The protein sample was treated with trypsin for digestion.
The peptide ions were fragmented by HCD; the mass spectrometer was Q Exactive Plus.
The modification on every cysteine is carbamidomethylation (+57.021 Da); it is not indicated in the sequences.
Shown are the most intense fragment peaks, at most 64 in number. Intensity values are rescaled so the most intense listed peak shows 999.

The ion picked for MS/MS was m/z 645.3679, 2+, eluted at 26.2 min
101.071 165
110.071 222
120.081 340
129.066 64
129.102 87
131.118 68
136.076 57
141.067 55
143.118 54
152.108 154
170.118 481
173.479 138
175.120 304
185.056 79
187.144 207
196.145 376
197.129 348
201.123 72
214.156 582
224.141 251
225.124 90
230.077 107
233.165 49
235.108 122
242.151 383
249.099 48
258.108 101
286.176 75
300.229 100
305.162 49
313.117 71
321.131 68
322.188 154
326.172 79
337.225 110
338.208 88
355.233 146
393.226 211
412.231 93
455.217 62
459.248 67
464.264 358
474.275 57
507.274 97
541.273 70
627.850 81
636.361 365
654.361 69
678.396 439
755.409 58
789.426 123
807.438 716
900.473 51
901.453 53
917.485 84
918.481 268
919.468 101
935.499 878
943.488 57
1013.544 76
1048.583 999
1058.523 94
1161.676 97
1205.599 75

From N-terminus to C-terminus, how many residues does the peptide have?
Its length is 10 residues.

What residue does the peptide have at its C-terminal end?
Arginine (R).

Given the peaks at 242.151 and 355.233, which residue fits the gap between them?
Difference 113.082, in line with leucine or isoleucine (L/I) (residue mass 113.084).

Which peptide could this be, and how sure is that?
QLLQEK[hydroxyisobutyryl]AAFR, strong

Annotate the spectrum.
175.120 is y1; 322.188 is y2; 393.226 is y3; 464.264 is y4; 678.396 is y5; 807.438 is y6; 935.499 is y7; 1048.583 is y8; 1161.676 is y9; 242.151 is b2; 355.233 is b3; 305.162 is y2-NH3; 789.426 is y6-H2O; 917.485 is y7-H2O; 459.248 is y7-H2O^2; 224.141 is b2-H2O; 225.124 is b2-NH3; 337.225 is b3-H2O; 338.208 is b3-NH3; 101.071 is a1; 214.156 is a2; 636.361 is parent-H2O^2; 258.108 is internal QE; 286.176 is internal K[hydroxyisobutyryl]A; 120.081 is F immonium

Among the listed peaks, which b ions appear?
b2 and b3.

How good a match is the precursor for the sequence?
The calculated value is m/z 645.3642, and the resulting error is +5.7 ppm.